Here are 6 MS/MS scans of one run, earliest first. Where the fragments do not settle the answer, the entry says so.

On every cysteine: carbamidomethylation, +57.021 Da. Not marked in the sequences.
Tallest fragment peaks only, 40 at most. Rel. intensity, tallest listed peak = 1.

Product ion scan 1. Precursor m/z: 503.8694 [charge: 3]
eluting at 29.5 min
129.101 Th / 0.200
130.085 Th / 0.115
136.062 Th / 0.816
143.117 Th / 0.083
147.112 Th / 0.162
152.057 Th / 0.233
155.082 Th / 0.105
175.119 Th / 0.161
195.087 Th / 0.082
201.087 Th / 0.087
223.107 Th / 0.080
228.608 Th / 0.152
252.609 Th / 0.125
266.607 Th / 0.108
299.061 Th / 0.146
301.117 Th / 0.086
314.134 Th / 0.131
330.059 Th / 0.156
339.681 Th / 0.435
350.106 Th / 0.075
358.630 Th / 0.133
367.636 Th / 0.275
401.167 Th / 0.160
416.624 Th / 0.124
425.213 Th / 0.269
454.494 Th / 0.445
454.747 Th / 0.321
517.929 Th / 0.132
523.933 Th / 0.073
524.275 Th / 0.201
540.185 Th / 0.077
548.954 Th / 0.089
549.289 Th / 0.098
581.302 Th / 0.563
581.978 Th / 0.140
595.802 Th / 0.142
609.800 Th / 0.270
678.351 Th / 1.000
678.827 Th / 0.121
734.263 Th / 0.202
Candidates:
1. HGHS[Phospho]MSDPGVSYR	very strong, 98%
Mass error: -0.3 ppm
Matched intensity: 48%
Backbone bonds with an ion: 6 of 12
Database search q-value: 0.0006
Observed mass: 1508.586 Da
Specificity: one end was not made by the enzyme
Residues whose order the peaks leave open: H1-G2, H3-D7, S11-Y12
Fragment annotation: 678.351 is y6; 581.302 is y5; 339.681 is y6^2+; 367.636 is b7-H3PO4^2+; 425.213 is y3; 734.263 is b7-H3PO4; 524.275 is y4; 175.119 is y1; 401.167 is b4-H3PO4; 314.134 is b3-H2O; 416.624 is b7^2+; 266.607 is b5-H3PO4^2+; 155.082 is internal-PG; 201.087 is b4-H3PO4^2+; 195.087 is b2; 350.106 is b6-H2O^2+

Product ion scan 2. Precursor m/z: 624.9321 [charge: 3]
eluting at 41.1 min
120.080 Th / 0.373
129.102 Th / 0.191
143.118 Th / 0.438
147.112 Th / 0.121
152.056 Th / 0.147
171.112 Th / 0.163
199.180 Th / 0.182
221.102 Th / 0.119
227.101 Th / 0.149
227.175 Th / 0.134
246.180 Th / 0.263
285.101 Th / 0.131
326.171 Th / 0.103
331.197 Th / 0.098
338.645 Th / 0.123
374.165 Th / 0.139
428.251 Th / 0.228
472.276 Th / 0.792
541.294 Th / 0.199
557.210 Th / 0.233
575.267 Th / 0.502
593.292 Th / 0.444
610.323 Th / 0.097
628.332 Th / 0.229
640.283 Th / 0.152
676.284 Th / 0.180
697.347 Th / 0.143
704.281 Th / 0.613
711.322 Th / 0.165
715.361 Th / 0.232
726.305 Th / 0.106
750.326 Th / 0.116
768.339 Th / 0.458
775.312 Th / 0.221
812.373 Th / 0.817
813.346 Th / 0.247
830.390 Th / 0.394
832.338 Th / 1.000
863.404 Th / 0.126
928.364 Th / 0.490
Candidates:
1. M[Oxidation]HGGTGFAGIDSSS[Phospho]PEVK	strong, 95%
Mass error: -0.9 ppm
Matched intensity: 68%
Backbone bonds with an ion: 10 of 17
Source protein: Poly(rC)-binding protein 1 (PCBP1, Q15365)
Species: Homo sapiens
Observed mass: 1871.774 Da
Specificity: one end was not made by the enzyme
Residues whose order the peaks leave open: M1-H2, G3-G6, D11-S12, S13-S14, P15-E16
Fragment annotation: 832.338 is b9; 472.276 is y4; 704.281 is b7; 928.364 is y8; 768.339 is b9-CH4SO; 143.118 is internal-GI-CO; 830.390 is y8-H3PO4; 120.080 is imm(F); 246.180 is y2; 557.210 is b6; 715.361 is y7-H3PO4; 628.332 is y6-H3PO4; 775.312 is b8; 541.294 is y5-H3PO4; 129.102 is y1-H2O; 676.284 is a7; 711.322 is b8-CH4SO; 171.112 is internal-GI; 640.283 is b7-CH4SO; 227.101 is internal-PE; 285.101 is b2; 147.112 is y1; 221.102 is b2-CH4SO; 726.305 is y6; 326.171 is internal-PEV

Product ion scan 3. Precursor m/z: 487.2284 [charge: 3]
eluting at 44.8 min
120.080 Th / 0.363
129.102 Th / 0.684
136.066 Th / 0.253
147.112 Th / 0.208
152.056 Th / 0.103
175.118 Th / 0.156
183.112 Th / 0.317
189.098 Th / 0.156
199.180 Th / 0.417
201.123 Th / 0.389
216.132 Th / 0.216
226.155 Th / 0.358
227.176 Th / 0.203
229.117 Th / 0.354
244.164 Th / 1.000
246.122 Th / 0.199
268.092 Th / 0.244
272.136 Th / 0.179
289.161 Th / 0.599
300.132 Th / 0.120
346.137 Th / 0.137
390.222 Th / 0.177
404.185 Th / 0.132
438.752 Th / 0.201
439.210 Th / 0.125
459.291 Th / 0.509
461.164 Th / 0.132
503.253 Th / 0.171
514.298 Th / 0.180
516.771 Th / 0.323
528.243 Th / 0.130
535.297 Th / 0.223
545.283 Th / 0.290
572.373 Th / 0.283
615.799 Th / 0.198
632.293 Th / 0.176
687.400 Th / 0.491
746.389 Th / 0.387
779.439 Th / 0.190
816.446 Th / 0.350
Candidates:
1. LDTS[Phospho]FEDLSKPK	strong, 95%
2. LDT[Phospho]SFEDLSKPK	very weak, 5%
Mass error: -0.7 ppm
Matched intensity: 47%
Backbone bonds with an ion: 7 of 11
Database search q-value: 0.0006
Source protein: Ribonuclease P protein subunit p38 (RPP38, P78345)
Species: Homo sapiens
Observed mass: 1458.663 Da
Specificity: one end was not made by the enzyme
Residues whose order the peaks leave open: L1-D2, T3-F5, S9-K10
Fragment annotation, assuming the first: 244.164 is y2; 129.102 is y1-H2O; 459.291 is y4; 687.400 is y6; 201.123 is a2; 120.080 is imm(F); 226.155 is y2-H2O; 229.117 is b2; 816.446 is y7; 516.771 is y9-H3PO4^2+; 572.373 is y5; 147.112 is y1

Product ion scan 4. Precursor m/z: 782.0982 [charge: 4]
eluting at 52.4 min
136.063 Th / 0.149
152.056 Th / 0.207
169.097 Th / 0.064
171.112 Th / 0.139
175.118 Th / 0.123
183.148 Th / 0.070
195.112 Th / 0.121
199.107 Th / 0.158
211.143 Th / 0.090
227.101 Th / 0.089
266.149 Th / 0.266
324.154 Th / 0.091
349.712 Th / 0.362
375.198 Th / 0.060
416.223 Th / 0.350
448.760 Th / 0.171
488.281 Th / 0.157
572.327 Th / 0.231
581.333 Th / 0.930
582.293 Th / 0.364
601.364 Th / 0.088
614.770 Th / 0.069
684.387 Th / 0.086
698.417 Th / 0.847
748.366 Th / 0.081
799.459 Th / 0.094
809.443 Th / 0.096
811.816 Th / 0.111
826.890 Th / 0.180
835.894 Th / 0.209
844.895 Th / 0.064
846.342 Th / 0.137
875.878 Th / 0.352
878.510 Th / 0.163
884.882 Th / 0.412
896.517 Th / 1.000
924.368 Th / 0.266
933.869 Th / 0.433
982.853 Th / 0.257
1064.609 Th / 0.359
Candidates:
1. SATRPS[Phospho]PS[Phospho]PERSS[Phospho]TGPEPPAPTPLLAER	very weak, 35%
2. SATRPS[Phospho]PS[Phospho]PERS[Phospho]STGPEPPAPTPLLAER	very weak, 30%
3. SATRPS[Phospho]PS[Phospho]PERSST[Phospho]GPEPPAPTPLLAER	very weak, 20%
Source protein: Serine/arginine repetitive matrix protein 2 (SRRM2, Q9UQ35)
Species: Homo sapiens
Observed mass: 3124.364 Da
Fragment annotation, assuming the first: 896.517 is y8; 581.333 is y11^2+; 698.417 is y6; 933.869 is b17-H3PO4^2+; 582.293 is b6-H3PO4; 349.712 is y6^2+; 1064.609 is y10; 416.223 is b4; 266.149 is internal-PPA; 982.853 is b17^2+; 572.327 is y11-H2O^2+; 448.760 is y8^2+; 878.510 is y8-H2O; 199.107 is internal-PT; 488.281 is y4; 171.112 is internal-PT-CO; 846.342 is b8-H3PO4; 175.118 is y1; 195.112 is internal-PP; 799.459 is y7; 324.154 is internal-PEP; 211.143 is internal-PL; 227.101 is internal-PE; 601.364 is y5; 183.148 is internal-PL-CO; 614.770 is b11-H3PO4^2+; 169.097 is internal-PA; 375.198 is y3

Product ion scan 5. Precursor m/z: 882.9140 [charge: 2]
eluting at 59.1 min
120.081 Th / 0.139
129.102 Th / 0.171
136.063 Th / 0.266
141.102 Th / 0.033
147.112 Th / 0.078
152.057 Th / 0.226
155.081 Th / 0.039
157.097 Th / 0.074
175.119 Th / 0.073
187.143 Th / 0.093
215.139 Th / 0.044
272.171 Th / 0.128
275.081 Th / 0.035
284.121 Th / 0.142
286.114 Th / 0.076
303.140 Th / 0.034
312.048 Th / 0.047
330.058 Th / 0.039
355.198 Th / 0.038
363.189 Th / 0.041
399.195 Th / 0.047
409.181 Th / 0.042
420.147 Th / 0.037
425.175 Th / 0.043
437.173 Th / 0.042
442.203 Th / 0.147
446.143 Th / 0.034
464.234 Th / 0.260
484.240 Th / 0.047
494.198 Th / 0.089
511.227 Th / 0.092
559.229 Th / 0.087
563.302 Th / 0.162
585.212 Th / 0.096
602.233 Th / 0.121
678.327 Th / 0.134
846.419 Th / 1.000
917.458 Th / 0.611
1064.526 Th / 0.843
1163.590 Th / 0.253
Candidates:
1. [Carbamyl]-LGNNCVFAPADVTSEK	moderate, 80%
Observed mass: 1763.813 Da
Fragment annotation: 846.419 is y8; 1064.526 is y10; 917.458 is y9; 464.234 is y4; 1163.590 is y11; 129.102 is a1; 563.302 is y5; 442.203 is b4; 284.121 is internal-PAD; 120.081 is imm(F); 678.327 is y6; 602.233 is b5; 585.212 is b5-NH3; 147.112 is y1; 286.114 is internal-GNN; 157.097 is b1; 484.240 is internal-PADVT; 425.175 is b4-NH3; 363.189 is y3; 275.081 is internal-NC; 446.143 is internal-GNNC

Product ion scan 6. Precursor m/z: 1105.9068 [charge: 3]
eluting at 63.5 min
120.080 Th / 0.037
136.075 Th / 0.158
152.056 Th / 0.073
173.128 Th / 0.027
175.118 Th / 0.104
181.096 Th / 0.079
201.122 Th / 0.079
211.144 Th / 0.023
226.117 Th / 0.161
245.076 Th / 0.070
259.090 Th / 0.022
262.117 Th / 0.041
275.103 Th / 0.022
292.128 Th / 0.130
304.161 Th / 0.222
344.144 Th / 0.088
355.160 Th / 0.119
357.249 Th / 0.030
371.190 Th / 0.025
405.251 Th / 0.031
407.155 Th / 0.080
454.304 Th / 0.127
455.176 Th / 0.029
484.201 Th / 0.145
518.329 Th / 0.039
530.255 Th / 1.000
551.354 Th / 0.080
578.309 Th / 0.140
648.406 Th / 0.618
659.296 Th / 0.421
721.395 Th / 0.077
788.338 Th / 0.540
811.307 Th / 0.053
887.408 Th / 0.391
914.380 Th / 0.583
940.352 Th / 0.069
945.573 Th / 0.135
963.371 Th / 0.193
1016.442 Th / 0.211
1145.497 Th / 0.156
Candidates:
1. TVVATSTPPPLINAQQASPGCIS[Phospho]PSLPPPPLK	weak, 60%
Observed mass: 3314.699 Da
Fragment annotation: 648.406 is y6; 945.573 is y9; 454.304 is y4; 551.354 is y5; 201.122 is b2; 721.395 is y14-H3PO4^2+; 357.249 is y3; 173.128 is a2

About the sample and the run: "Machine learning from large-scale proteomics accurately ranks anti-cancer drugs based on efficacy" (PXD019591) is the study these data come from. The biological source of the sample is Homo sapiens. Experimental condition: material: cancer cell line. Proteolytic enzyme: trypsin. Instrument: Q Exactive Plus.